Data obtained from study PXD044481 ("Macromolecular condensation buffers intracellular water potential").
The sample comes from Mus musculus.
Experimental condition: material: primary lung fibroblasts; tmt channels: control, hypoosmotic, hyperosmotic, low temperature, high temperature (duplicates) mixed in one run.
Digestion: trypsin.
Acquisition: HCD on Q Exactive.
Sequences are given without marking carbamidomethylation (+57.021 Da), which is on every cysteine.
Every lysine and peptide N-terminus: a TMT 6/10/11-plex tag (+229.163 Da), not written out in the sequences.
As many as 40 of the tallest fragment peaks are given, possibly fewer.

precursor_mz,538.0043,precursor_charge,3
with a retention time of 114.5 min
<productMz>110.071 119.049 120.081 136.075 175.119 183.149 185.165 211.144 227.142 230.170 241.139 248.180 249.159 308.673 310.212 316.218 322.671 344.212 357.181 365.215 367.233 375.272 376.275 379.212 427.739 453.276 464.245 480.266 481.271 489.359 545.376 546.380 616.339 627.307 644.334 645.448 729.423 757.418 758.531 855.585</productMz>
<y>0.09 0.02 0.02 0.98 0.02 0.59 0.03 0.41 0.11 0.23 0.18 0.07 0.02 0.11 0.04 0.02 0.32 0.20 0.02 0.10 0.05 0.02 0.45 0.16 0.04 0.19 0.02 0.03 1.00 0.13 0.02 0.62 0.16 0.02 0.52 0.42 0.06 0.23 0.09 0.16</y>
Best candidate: NHYIPLVGIK
Certainty: 0.99
Formula: C71[13C]8H128N16[15N]2O17 | Theoretical neutral mass: 1610.9914 Da | Precursor mass error: -0.2 ppm | Share of listed intensity explained: 93% | Backbone bonds with an ion: 9 of 9 | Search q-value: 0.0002 | Species: Mus musculus | Observed mass: 1610.991 Da | Order not fixed by the main ion series: none
Fragment ions: 110.071: imm. H; 136.075: imm. Y; 183.149: int(IP-CO); 211.144: int(IP); 230.170: whole tag; 241.139: b2++; 310.212: int(PLV); 316.218: a1; 322.671: b3++; 344.212: b1; 367.233: int(PLVG); 376.275: y1; 379.212: b4++; 427.739: b5++; 453.276: a2; 464.245: b2-NH3; 481.271: b2; 489.359: y2; 546.380: y3; 616.339: a3; 627.307: b3-NH3; 644.334: b3; 645.448: y4; 729.423: a4; 757.418: b4; 758.531: y5; 855.585: y6